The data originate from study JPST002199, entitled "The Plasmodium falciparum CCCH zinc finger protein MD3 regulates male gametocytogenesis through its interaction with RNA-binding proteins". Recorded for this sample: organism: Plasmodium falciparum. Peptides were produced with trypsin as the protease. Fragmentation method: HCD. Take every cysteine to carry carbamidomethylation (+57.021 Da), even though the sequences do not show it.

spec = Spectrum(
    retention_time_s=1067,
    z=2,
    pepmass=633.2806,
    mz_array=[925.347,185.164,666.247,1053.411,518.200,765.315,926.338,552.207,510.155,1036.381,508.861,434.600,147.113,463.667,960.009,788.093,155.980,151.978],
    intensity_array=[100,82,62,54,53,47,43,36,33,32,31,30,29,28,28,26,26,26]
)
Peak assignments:
y7	925.347
a2	185.164
y5	666.247
y8	1053.411
y6	765.315
y4	552.207
y8-NH3	1036.381
Rank 1: VLQCVNCGCR
Match probability: 0.99
Monoisotopic mass: 1264.5475 Da | Mass error: -0.7 ppm